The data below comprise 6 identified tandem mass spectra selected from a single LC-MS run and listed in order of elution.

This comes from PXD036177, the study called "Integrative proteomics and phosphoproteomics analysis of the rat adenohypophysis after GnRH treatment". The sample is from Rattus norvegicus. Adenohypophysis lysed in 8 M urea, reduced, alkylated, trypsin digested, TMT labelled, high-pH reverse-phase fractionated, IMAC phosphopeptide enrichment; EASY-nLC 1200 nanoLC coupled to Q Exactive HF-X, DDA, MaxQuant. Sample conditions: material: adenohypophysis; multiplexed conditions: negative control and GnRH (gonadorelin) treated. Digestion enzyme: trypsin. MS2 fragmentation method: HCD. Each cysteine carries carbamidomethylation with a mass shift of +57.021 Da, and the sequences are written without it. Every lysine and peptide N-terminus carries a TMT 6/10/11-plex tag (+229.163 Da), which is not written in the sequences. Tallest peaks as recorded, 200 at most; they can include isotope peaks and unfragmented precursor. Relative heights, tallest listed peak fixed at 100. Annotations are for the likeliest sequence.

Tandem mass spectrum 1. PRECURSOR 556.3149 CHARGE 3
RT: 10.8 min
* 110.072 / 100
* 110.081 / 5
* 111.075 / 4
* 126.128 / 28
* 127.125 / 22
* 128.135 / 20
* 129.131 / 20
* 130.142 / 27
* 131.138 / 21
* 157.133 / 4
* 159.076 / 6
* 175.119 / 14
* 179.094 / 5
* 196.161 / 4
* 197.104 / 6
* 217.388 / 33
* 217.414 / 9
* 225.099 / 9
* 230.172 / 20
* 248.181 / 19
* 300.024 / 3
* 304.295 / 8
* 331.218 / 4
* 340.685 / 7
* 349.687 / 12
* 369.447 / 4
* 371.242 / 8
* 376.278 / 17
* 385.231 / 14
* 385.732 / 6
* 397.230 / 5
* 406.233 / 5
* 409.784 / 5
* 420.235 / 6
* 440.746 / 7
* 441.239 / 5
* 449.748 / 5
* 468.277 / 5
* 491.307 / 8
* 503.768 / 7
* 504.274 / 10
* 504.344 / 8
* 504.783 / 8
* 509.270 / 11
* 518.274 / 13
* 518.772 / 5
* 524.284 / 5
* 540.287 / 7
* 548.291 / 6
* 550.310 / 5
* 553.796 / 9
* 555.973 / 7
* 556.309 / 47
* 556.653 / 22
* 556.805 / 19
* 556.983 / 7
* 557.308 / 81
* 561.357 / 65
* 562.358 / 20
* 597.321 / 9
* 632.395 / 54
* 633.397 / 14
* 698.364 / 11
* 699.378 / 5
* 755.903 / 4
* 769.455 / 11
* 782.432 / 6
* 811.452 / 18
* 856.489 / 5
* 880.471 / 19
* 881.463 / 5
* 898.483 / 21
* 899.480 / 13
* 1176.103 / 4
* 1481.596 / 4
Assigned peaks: 376.278 y1 +K, 504.344 y2 +Q, 561.357 y3 +G, 632.395 y4 +A, 769.455 y5 +H, 385.231 y5(2+), 856.489 y6 +S, 331.218 b1 +T, 468.277 b2 +H, 597.321 b3 +E, 698.364 b4 +T, 349.687 b4(2+), 811.452 b5 +L, 406.233 b5(2+), 898.483 b6 +S, 449.748 b6(2+), 518.274 b7(2+) +H, 553.796 b8(2+) +A, 420.235 y6-17(2+), 340.685 b4-18(2+), 397.230 b5-18(2+), 880.471 b6-18, 440.746 b6-18(2+), 509.270 b7-18(2+), 550.310 precursor-18(3+), 197.104 internal-SH-28, 225.099 internal-SH, 110.072 Imm-H, 230.172 cleaved tag, 126.128 tag reporter, 127.125 tag reporter, 128.135 tag reporter, 129.131 tag reporter, 130.142 tag reporter, 131.138 tag reporter, 111.075 Imm-H 13C, 385.732 y5(2+) 13C, 518.772 b7(2+) 13C, 562.358 y3 13C, 633.397 y4 13C, 899.480 b6 13C
Proposed peptide: THETLSHAGQK (0.99)

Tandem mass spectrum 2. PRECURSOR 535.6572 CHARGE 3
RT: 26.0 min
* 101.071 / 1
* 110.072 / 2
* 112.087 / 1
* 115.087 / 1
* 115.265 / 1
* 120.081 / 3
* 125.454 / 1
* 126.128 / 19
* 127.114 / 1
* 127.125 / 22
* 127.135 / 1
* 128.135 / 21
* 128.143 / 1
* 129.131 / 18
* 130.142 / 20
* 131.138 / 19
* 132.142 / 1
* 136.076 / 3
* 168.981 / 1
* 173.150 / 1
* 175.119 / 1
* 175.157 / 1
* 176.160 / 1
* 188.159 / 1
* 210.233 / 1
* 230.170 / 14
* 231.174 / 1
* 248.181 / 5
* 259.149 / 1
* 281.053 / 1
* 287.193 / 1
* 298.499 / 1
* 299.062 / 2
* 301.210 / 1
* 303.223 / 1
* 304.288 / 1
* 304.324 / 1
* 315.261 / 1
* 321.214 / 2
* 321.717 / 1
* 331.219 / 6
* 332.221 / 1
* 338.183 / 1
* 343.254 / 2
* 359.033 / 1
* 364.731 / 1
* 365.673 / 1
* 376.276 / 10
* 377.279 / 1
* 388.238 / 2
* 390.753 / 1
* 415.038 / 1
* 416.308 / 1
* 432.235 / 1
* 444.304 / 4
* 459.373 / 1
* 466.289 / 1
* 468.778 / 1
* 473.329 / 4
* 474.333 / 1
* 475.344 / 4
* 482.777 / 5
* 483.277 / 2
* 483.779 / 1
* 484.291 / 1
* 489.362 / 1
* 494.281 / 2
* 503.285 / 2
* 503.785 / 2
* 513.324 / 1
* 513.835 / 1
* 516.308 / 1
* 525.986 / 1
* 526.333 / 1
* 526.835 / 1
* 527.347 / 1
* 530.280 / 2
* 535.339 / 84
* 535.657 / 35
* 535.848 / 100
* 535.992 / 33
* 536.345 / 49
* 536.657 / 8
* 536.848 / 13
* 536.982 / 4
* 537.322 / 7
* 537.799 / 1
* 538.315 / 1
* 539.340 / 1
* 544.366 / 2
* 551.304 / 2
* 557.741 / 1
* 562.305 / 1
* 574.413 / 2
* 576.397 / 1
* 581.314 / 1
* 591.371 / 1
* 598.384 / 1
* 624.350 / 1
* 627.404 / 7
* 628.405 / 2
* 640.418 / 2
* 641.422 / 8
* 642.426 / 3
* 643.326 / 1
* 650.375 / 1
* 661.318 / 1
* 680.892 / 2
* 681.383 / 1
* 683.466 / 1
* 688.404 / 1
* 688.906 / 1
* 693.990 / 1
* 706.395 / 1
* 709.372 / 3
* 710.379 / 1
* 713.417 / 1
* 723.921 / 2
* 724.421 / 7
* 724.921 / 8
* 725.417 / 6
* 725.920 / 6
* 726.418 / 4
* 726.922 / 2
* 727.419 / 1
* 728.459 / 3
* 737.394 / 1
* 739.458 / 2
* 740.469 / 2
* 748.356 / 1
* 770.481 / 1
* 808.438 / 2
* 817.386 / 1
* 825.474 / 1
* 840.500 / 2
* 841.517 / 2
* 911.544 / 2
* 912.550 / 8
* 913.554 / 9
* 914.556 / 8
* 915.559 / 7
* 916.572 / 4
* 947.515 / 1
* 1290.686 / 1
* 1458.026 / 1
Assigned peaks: 376.276 y1 +K, 544.366 y3 +PA, 641.422 y4 +P, 321.214 y4(2+), 287.193 b1 +G, 562.305 b4 +STS, 709.372 b5 +F, 808.438 b6 +V, 482.777 b7(2+) +R, 527.347 y3-17, 390.753 y5-17(2+), 947.515 b7-17, 681.383 a5, 535.657 precursor(3+), 112.087 Imm-R-17, 120.081 Imm-F, 230.170 cleaved tag, 126.128 tag reporter, 127.125 tag reporter, 127.135 tag reporter, 128.135 tag reporter, 128.143 tag reporter, 129.131 tag reporter, 130.142 tag reporter, 131.138 tag reporter, 132.142 tag reporter 13C, 231.174 cleaved tag 13C, 321.717 y4(2+) 13C, 377.279 y1 13C, 483.277 b7(2+) 13C, 483.779 b7(2+) 13C2, 535.992 precursor(3+) 13C, 642.426 y4 13C, 710.379 b5 13C
Proposed peptide: GSTSFVRPPAK (0.98)

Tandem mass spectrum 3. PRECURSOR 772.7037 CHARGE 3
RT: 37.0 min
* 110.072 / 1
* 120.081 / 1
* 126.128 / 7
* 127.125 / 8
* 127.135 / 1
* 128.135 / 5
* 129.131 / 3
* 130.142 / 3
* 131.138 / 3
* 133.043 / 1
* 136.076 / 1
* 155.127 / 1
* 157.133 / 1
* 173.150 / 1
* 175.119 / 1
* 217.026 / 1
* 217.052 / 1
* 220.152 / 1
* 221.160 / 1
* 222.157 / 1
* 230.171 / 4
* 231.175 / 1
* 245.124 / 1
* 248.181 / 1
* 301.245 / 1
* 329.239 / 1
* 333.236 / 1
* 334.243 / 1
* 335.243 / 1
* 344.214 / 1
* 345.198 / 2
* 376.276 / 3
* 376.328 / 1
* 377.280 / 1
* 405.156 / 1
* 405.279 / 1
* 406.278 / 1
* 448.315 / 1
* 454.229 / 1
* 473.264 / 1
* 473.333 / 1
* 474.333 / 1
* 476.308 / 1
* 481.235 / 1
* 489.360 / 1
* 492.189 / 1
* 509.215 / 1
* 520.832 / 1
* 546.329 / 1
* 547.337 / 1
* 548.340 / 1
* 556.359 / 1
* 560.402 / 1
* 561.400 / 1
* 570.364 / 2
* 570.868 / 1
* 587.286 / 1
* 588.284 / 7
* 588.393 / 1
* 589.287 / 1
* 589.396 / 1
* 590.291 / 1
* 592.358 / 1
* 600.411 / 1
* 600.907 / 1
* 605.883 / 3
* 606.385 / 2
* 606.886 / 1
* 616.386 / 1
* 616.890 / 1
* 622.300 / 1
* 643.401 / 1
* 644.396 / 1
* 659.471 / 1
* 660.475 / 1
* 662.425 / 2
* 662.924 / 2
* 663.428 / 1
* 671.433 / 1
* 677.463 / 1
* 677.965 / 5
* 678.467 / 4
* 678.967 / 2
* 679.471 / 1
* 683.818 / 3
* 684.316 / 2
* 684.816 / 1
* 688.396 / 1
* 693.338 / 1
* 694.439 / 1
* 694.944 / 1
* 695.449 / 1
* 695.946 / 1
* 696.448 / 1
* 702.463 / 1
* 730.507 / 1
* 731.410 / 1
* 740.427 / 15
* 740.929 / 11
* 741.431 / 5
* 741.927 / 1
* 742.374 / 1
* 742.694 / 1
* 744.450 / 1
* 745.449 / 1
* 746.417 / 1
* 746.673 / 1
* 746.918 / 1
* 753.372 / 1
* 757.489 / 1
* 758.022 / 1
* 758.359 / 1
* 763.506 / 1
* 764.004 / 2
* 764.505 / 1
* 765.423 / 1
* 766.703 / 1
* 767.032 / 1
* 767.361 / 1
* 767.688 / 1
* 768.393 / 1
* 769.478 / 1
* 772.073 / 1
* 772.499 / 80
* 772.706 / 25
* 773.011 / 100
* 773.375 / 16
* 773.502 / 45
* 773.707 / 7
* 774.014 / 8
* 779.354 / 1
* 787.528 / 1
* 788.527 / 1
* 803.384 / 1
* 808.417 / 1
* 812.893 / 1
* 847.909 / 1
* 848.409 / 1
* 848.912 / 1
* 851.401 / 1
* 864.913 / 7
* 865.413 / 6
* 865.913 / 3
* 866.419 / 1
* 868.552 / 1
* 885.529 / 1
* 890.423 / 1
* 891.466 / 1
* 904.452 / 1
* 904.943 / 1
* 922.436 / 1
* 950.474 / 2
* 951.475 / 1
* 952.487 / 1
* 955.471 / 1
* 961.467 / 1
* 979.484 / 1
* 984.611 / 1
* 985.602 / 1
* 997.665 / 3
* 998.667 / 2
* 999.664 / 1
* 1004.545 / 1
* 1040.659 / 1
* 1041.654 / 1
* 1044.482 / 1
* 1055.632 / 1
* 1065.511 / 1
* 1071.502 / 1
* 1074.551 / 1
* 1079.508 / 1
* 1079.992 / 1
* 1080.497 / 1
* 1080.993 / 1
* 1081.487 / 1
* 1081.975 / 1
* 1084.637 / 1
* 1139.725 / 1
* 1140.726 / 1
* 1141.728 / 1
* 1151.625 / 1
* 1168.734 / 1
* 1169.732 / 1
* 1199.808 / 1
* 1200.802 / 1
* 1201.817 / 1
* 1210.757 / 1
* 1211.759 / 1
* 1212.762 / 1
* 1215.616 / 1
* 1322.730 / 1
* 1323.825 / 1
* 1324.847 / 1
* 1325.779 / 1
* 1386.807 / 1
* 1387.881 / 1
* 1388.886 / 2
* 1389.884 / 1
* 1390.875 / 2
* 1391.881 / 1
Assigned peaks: 175.119 y1 +R, 509.215 y4 +SCS, 622.300 y5 +I, 693.338 y6 +A, 851.401 y8 +GT, 950.474 y9 +V, 1065.511 y10 +D, 864.913 y15(2+), 922.436 y16(2+) +D, 344.214 b1 +N, 588.284 b3 +ED, 454.229 b5(2+) +YR, 683.818 b9(2+), 847.909 b13(2+), 904.452 b14(2+) +I, 1071.502 b17(2+) +SCS, 245.124 y2-17, 405.156 y3-17, 492.189 y4-17, 890.423 b5-17, 961.467 b6-17, 481.235 b6-17(2+), 1074.551 b7-17, 803.384 b12-18(2+), 766.703 precursor-18(3+), 767.032 precursor-17(3+), 772.706 precursor(3+), 133.043 Imm-C(cam), 136.076 Imm-Y, 230.171 cleaved tag, 126.128 tag reporter, 127.125 tag reporter, 127.135 tag reporter, 128.135 tag reporter, 129.131 tag reporter, 130.142 tag reporter, 131.138 tag reporter, 231.175 cleaved tag 13C, 589.287 b3 13C, 590.291 b3 13C2, 684.316 b9(2+) 13C, 684.816 b9(2+) 13C2, 767.361 precursor-17(3+) 13C, 848.409 b13(2+) 13C, 848.912 b13(2+) 13C2, 865.413 y15(2+) 13C, 865.913 y15(2+) 13C2, 866.419 y15(2+) 13C3, 951.475 y9 13C, 952.487 y9 13C2
Proposed peptide: NEDYRALCDVGTAISCSR (0.99)

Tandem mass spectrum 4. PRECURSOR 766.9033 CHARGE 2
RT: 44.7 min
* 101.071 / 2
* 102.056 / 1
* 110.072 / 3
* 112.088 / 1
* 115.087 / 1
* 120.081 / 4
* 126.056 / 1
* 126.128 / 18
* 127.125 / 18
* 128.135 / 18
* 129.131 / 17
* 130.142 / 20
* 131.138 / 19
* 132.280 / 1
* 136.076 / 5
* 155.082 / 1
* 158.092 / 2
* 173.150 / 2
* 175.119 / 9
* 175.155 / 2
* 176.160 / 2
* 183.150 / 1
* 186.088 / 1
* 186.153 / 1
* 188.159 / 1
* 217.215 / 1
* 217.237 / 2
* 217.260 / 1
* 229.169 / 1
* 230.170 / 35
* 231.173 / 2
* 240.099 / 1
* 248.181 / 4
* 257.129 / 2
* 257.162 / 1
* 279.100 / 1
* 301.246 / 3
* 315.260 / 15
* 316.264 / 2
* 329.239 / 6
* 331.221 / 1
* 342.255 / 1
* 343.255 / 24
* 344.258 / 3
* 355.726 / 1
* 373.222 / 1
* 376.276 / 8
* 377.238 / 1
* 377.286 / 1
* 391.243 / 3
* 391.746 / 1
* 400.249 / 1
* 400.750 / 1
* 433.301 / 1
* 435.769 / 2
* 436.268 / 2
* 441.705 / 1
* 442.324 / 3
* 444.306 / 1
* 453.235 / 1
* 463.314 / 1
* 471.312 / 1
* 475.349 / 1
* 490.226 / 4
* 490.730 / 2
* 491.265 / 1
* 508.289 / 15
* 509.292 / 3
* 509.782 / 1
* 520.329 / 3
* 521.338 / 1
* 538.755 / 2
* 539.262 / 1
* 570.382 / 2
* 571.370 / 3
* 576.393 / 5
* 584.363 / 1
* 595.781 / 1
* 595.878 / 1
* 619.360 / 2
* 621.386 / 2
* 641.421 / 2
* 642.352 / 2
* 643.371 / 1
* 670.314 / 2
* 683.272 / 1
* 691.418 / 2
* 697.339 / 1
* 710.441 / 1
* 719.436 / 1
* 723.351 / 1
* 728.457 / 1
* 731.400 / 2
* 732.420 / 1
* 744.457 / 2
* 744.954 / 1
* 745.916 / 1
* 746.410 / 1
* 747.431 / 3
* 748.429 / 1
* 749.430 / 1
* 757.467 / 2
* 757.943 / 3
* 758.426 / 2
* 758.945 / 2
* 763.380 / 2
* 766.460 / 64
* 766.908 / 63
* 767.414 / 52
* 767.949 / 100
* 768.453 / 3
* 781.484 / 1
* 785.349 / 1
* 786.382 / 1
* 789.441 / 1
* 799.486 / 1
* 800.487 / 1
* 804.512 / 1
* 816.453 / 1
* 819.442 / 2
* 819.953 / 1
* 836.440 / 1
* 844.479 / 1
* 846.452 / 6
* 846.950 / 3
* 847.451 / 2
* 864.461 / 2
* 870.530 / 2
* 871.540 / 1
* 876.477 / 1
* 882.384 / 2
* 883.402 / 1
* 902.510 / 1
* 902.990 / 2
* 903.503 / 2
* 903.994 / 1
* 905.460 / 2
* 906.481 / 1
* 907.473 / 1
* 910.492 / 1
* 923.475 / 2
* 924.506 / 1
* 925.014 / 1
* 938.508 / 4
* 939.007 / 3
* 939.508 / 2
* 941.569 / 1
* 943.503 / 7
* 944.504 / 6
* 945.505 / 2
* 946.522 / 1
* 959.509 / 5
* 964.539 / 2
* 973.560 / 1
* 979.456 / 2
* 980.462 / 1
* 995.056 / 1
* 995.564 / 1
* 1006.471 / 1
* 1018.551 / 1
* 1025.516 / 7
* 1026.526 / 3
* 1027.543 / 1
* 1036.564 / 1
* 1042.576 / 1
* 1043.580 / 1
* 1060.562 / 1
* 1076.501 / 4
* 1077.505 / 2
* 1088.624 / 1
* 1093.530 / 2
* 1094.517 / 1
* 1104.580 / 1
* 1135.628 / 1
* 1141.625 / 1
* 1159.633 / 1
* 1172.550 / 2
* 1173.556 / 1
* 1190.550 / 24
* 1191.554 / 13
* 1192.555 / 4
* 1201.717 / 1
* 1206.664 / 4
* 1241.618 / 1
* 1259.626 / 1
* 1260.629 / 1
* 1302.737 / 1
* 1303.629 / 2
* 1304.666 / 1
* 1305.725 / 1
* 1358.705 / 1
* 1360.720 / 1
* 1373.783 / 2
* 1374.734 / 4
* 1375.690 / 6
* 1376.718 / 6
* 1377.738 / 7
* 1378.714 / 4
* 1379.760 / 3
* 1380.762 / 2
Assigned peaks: 175.119 y1 +R, 508.289 y4 +FSV, 786.382 y6 +YD, 1006.471 y8 +GY, 1190.550 y10 +PS, 595.781 y10(2+), 343.255 b1 +L, 584.363 b4 +PSG, 747.431 b5 +Y, 910.492 b6 +Y, 1025.516 b7 +D, 1259.626 b9 +FS, 158.092 y1-17, 257.162 y2-17, 491.265 y4-17, 1172.550 y10-18, 1241.618 b9-18, 315.260 a1, 766.908 precursor(2+), 683.272 internal-PSGYYD, 112.088 Imm-R-17, 120.081 Imm-F, 136.076 Imm-Y, 230.170 cleaved tag, 126.128 tag reporter, 127.125 tag reporter, 128.135 tag reporter, 129.131 tag reporter, 130.142 tag reporter, 131.138 tag reporter, 231.173 cleaved tag 13C, 316.264 a1 13C, 344.258 b1 13C, 509.292 y4 13C, 748.429 b5 13C, 749.430 b5 13C2, 767.414 precursor(2+) 13C, 1026.526 b7 13C, 1173.556 y10-18 13C, 1191.554 y10 13C, 1192.555 y10 13C2, 1260.629 b9 13C
Proposed peptide: LPSGYYDFSVR (0.99)

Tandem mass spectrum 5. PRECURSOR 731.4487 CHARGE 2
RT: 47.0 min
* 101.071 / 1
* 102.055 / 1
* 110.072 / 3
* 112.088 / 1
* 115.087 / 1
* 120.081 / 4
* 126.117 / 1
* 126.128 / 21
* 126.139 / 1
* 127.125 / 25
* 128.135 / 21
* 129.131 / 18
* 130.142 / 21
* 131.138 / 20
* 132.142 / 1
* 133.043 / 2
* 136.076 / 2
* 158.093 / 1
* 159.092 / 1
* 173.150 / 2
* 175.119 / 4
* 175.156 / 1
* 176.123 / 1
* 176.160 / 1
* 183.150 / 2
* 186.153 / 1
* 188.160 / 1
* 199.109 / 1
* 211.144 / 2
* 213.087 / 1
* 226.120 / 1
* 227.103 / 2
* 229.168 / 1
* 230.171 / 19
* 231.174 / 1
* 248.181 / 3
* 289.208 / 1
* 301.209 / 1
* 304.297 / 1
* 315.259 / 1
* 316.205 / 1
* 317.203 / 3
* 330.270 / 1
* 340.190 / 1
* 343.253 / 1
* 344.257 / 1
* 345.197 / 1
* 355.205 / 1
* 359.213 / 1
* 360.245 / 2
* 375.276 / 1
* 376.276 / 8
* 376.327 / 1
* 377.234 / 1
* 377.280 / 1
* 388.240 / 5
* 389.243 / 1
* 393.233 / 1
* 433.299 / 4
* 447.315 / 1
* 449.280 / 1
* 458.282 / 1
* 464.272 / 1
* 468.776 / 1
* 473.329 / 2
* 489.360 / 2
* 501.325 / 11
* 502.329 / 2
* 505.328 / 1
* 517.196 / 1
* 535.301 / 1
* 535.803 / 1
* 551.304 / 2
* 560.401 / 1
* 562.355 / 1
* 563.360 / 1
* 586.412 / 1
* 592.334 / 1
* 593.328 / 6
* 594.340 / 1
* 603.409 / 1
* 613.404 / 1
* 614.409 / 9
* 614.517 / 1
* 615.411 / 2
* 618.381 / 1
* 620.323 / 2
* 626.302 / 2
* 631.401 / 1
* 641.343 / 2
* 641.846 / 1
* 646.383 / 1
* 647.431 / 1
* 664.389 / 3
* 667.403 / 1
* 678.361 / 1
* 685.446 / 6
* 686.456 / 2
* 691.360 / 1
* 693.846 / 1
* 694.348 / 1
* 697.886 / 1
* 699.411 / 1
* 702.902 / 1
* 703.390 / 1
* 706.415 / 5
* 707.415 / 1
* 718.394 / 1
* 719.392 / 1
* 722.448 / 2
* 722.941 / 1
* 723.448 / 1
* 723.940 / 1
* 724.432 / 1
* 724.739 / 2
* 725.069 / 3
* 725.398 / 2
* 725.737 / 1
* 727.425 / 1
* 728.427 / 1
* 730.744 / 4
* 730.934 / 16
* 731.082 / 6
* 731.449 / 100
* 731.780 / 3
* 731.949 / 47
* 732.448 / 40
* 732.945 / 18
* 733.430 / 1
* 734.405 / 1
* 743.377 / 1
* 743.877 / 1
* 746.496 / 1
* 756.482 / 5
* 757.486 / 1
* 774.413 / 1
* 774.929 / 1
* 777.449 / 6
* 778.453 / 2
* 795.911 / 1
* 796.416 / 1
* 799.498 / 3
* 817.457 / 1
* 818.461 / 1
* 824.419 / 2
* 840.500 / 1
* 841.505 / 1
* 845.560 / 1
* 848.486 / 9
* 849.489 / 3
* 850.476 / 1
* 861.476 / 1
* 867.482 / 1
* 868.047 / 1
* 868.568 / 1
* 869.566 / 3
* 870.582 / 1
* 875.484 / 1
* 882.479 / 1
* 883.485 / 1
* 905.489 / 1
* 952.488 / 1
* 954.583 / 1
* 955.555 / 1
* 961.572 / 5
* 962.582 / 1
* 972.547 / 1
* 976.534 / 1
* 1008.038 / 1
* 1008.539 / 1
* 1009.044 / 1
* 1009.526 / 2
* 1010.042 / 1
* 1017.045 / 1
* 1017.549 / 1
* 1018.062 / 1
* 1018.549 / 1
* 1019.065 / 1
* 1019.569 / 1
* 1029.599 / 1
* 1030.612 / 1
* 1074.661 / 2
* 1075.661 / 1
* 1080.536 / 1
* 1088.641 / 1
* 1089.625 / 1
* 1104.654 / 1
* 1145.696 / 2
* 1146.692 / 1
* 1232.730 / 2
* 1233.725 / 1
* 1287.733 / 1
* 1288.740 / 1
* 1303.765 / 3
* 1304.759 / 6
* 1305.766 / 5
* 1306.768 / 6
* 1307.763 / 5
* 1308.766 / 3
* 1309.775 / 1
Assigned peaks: 376.276 y1 +K, 433.299 y2 +G, 593.328 y3 +C, 706.415 y4 +L, 777.449 y5 +A, 848.486 y6 +A, 961.572 y7 +I, 1074.661 y8 +L, 1145.696 y9 +A, 317.203 b1 +S, 388.240 b2 +A, 501.325 b3 +L, 614.409 b4 +I, 685.446 b5 +A, 756.482 b6 +A, 869.566 b7 +L, 1029.599 b8 +C, 289.208 a1, 360.245 a2, 473.329 a3, 586.412 a4, 722.448 precursor-18(2+), 731.449 precursor(2+), 133.043 Imm-C(cam), 230.171 cleaved tag, 126.117 tag reporter, 126.128 tag reporter, 127.125 tag reporter, 128.135 tag reporter, 129.131 tag reporter, 130.142 tag reporter, 131.138 tag reporter, 132.142 tag reporter 13C, 231.174 cleaved tag 13C, 377.280 y1 13C, 389.243 b2 13C, 502.329 b3 13C, 615.411 b4 13C, 707.415 y4 13C, 731.949 precursor(2+) 13C, 732.448 precursor(2+) 13C2, 732.945 precursor(2+) 13C3, 757.486 b6 13C, 778.453 y5 13C, 849.489 y6 13C, 962.582 y7 13C, 1030.612 b8 13C, 1075.661 y8 13C, 1146.692 y9 13C
Proposed peptide: SALIAALCGK (0.99)

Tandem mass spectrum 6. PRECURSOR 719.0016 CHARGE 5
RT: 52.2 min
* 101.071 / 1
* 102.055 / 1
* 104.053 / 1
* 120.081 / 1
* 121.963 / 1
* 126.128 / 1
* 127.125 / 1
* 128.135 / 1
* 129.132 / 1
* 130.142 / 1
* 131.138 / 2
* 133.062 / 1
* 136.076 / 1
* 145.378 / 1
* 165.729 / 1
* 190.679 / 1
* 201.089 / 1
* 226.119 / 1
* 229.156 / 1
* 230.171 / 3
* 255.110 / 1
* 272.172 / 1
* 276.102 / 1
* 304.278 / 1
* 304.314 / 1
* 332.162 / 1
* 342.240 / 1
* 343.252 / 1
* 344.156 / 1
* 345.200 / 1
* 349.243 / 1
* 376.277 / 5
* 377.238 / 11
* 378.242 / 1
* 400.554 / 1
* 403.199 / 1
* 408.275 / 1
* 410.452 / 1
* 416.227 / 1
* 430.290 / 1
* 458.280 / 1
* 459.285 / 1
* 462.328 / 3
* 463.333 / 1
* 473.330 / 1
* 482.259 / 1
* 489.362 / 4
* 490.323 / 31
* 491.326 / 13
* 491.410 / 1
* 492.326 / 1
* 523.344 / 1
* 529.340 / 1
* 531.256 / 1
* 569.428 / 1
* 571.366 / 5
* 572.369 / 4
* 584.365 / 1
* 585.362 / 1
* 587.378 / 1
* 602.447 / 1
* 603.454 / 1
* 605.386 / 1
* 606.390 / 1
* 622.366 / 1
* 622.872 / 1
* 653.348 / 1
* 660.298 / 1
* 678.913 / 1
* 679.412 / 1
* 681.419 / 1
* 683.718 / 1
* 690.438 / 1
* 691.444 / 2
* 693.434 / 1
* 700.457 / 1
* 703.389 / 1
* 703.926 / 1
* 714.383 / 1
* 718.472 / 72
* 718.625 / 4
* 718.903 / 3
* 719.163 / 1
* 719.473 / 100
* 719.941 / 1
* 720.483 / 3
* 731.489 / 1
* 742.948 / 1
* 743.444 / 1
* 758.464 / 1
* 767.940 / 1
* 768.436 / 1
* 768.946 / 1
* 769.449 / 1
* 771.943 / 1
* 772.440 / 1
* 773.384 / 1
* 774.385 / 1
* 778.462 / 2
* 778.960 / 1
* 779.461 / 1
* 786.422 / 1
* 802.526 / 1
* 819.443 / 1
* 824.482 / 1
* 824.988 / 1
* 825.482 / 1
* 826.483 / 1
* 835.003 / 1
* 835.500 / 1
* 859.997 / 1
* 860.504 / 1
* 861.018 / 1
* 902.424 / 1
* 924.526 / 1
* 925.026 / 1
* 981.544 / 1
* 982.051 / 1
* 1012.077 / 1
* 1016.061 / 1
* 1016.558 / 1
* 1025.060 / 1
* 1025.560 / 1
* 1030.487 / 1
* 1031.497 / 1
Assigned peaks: 376.277 y1 +K, 489.362 y2 +L, 602.447 y3 +L, 731.489 y4 +E, 802.526 y5 +A, 771.943 y13(2+), 343.252 b1 +L, 569.428 b3 +LI, 767.940 b11(2+), 824.482 b12(2+) +I, 859.997 b13(2+) +A, 924.526 b14(2+) +E, 981.544 b15(2+) +N, 1025.060 b16(2+) +S, 1016.061 b16-18(2+), 101.071 Imm-Q, 102.055 Imm-E, 230.171 cleaved tag, 126.128 tag reporter, 127.125 tag reporter, 128.135 tag reporter, 129.132 tag reporter, 130.142 tag reporter, 131.138 tag reporter, 603.454 y3 13C, 768.436 b11(2+) 13C, 772.440 y13(2+) 13C, 824.988 b12(2+) 13C, 860.504 b13(2+) 13C, 925.026 b14(2+) 13C, 982.051 b15(2+) 13C, 1016.558 b16-18(2+) 13C, 1025.560 b16(2+) 13C
Proposed peptide: LLIPERDPLEEIAENSPQTAANSAAELLK (0.90)